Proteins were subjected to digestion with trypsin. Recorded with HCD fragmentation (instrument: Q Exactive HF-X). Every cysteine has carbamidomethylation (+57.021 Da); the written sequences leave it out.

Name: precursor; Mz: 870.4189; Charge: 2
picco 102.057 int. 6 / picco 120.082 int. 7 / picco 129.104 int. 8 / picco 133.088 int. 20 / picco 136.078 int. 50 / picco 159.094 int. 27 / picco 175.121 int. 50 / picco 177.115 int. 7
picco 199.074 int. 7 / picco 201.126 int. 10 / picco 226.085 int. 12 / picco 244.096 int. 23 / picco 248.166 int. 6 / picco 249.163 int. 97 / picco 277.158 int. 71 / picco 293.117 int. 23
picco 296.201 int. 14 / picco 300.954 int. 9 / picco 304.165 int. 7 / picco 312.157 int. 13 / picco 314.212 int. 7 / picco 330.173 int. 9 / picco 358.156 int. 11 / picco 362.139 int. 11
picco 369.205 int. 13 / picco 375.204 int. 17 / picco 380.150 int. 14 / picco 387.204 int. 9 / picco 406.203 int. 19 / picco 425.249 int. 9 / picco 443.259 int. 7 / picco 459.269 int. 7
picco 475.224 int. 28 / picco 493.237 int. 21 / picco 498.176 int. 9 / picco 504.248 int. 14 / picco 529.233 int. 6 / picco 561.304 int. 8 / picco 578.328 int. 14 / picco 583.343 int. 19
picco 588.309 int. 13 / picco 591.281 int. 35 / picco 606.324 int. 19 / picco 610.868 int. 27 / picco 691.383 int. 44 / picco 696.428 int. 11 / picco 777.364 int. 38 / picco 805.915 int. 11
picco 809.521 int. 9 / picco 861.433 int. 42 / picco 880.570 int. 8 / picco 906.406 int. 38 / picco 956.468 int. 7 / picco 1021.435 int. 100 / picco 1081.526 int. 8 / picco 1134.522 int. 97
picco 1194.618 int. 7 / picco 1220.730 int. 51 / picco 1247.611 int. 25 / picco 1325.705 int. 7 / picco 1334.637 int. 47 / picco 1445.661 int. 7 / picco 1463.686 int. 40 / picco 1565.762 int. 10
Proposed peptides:
#1 IYESLLDEWSEAER (0.99)
Modifications: none
Theoretical neutral mass: 1738.8050 Da
Precursor error: +10.5 ppm
Matched intensity: 68%
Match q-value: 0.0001
Protein match: Putative transcriptional regulator (MarR family) (BTBSAS_280001, A0A1D2LNV3)
Location: 117-130
Protein's organism: Brochothrix thermosphacta
Observed mass: 1738.823 Da
Labelled peaks:
102.057 → imm. E
136.078 → imm. Y
159.094 → imm. W
175.121 → y1
201.126 → internal SL
249.163 → a2
277.158 → b2
293.117 → internal YE
296.201 → internal SLL-H2O
304.165 → y2
314.212 → internal SLL
330.173 → internal ESL
362.139 → internal YES-H2O
375.204 → y3
380.150 → internal YES
406.203 → b3
443.259 → internal ESLL
475.224 → b4-H2O
493.237 → b4
504.248 → y4
578.328 → a5
588.309 → b5-H2O
591.281 → y5
606.324 → b5
777.364 → y6
906.406 → y7
1021.435 → y8
1134.522 → y9
1247.611 → y10
1334.637 → y11
1463.686 → y12